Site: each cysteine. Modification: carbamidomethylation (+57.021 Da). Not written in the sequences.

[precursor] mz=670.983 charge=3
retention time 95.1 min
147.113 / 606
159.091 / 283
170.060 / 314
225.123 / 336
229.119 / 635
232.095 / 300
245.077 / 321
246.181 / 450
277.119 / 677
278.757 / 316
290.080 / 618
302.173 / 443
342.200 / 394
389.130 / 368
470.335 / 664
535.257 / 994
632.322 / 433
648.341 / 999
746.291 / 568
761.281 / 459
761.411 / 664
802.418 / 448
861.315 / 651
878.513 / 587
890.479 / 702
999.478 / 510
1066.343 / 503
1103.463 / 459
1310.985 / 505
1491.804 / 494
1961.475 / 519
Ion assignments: [(648.341, "y5"), (535.257, "y4"), (890.479, "y7"), (761.411, "y6"), (861.315, "b8"), (147.113, "y1"), (746.291, "b7"), (1103.463, "b10-18"), (246.181, "y2"), (389.130, "b4")]
Top candidate: TDGDEVEDLFELLCEVK - very high, 99%
Molecular formula: C86H135N19O34S; Theoretical neutral mass: 2009.9140 Da; Precursor neutral mass: 2009.927 Da; Order taken from the database: T1-D4, E5-E7, L9-F10, C14-E15

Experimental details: Digest: trypsin. The data were collected using HCD fragmentation.